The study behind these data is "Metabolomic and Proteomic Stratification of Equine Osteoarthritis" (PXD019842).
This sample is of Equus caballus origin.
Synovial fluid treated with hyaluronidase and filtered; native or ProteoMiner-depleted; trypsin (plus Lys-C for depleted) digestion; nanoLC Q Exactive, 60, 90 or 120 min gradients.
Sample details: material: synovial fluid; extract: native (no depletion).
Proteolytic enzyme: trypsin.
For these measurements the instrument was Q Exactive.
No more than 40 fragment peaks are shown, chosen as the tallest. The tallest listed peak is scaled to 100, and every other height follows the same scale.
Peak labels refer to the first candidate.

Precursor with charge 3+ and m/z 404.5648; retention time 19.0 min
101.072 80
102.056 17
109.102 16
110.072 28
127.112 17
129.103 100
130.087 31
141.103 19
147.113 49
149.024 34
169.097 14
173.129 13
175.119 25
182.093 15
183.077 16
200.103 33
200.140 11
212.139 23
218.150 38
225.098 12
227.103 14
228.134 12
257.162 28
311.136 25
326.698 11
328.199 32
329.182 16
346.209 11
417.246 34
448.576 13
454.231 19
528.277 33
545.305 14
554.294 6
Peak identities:
- y1+, 147.113
- y2+, 218.150
- y3+, 346.209
- y4+, 417.246
- y5+, 545.305
- b2+, 257.162
- b3+, 328.199
- b5+, 554.294
- y1-H2O+, 129.103
- y1-NH3+, 130.087
- y2-H2O+, 200.140
- y3-NH3+, 329.182
- y5-NH3+, 528.277
- a1+, 101.072
- int. AP-CO, 141.103
- int. AP, 169.097
- int. QA, 200.103
- int. PE, 227.103
- E immonium, 102.056
Leading candidate: [Carbamidomethyl]-AKAPELQAQAK, 0.60; or AK[Carbamidomethyl]APELQAQAK, 0.10